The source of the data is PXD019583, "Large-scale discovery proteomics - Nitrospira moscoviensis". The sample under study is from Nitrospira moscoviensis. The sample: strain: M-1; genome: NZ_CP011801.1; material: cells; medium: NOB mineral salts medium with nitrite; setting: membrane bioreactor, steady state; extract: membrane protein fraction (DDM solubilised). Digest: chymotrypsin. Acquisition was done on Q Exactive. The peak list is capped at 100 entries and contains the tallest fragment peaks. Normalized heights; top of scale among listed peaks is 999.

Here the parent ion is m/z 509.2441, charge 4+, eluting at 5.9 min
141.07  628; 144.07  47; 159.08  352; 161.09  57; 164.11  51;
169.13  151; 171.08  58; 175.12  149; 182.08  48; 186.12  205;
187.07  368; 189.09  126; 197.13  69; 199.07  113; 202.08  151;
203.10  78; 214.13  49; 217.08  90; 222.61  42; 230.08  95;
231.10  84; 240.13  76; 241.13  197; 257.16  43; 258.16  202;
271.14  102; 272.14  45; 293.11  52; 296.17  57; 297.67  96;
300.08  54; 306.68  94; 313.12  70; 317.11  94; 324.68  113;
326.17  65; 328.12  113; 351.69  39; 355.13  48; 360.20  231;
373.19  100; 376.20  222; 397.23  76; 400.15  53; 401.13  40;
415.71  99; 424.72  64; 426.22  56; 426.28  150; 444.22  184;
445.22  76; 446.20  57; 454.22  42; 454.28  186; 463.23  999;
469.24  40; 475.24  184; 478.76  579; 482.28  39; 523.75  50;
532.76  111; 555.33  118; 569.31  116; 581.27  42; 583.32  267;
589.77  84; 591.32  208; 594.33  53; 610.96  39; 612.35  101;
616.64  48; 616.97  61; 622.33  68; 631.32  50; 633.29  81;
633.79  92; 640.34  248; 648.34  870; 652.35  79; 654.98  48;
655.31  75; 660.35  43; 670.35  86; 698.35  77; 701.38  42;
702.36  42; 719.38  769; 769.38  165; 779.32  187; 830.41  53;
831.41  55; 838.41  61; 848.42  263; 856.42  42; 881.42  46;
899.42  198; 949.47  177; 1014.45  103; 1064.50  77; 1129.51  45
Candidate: ADTRPVESNDTEAGKSSNR
Chance of being right: 0.99
Mods: none | Calculated mass: 2032.9410 Da | Mass error: +3.1 ppm | Intensity explained: 67% | Backbone bonds with an ion: 16 of 18 | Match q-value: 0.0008 | From protein: OmpA-like domain-containing protein (NITMOv2_2507, A0A0K2GD97) | Residues: 476-494 | Precursor neutral mass: 2032.947 Da
Peak labels: a2 at 159.08, int. PV-CO at 169.13, y1 at 175.12, int. GK at 186.12, b2 at 187.07, int. DT-CO at 189.09, int. PV at 197.13, int. DT-H2O at 199.07, int. SN at 202.08, int. TE-CO at 203.10, int. DT at 217.08, b4²⁺ at 222.61, int. ND at 230.08, int. TE at 231.10, int. AGK at 257.16, int. TR at 258.16, b5²⁺ at 271.14, y2-NH3 at 272.14, y5²⁺ at 296.17, int. SND at 317.11, y6²⁺ at 324.68, int. PVE at 326.17, y7-NH3²⁺ at 351.69, y7²⁺ at 360.20, int. DTR at 373.19, y3 at 376.20, y8-H2O²⁺ at 415.71, y8²⁺ at 424.72, b4 at 444.22, y4-H2O at 445.22, y4-NH3 at 446.20, int. TRPV at 454.28, y4 at 463.23, y9²⁺ at 475.24, y10-H2O²⁺ at 523.75, y10²⁺ at 532.76, y11-NH3²⁺ at 581.27, y11²⁺ at 589.77, y5 at 591.32, a6 at 612.35, y17³⁺ at 616.64, y17³⁺+i at 616.97, b6-H2O at 622.33, y6-NH3 at 631.32, y12²⁺ at 633.29, y12²⁺+i at 633.79, b6 at 640.34, y6 at 648.34, y18³⁺ at 654.98, y7-NH3 at 702.36, y7 at 719.38, b7 at 769.38, y8-H2O at 830.41, y8-H2O+i at 831.41, b8-H2O at 838.41, y8 at 848.42, b8 at 856.42, y9 at 949.47, y10 at 1064.50